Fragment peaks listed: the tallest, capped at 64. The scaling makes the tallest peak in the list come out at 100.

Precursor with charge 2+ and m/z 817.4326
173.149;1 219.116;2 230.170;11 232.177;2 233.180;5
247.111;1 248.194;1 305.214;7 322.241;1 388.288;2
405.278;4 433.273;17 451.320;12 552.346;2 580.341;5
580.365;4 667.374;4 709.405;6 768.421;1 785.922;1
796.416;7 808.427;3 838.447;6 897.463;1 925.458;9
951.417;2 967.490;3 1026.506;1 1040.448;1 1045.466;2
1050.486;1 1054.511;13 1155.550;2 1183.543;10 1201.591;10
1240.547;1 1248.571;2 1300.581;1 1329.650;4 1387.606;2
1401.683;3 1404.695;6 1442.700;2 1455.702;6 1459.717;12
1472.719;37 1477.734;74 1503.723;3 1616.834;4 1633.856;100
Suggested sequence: (tmtpro)-QFSEEEEK(tmtpro) (99%)
Molecular formula: C59[13C]14H114N12[15N]4O25
Theoretical neutral mass: 1632.8492 Da
Mass error: +0.9 ppm
Bond coverage: 7 of 7
Organism: Python bivittatus
Neutral mass: 1632.851 Da
Residues whose order the peaks leave open: none
Fragment assignments: 451.320 [y1], 580.365 [y2], 709.405 [y3], 838.447 [y4], 967.490 [y5], 1201.591 [y7], 433.273 [b1], 580.341 [b2], 667.374 [b3], 796.416 [b4], 925.458 [b5], 1054.511 [b6], 1183.543 [b7], 405.278 [a1], 552.346 [a2], 768.421 [a4], 897.463 [a5], 1026.506 [a6], 1155.550 [a7], 808.427 [prec-H2O 2+], 1633.856 [prec], 305.214 [tag ion]

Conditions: This one is from Python bivittatus. Conditions of this sample: material: heart ventricle tissue; mixed: pooled feeding timepoints (TMT multiplex). The peptides result from digestion with trypsin. The instrument in this experiment was Q Exactive HF-X. Processing: isotope clusters collapsed and converted to charge 1; other peaks left as measured.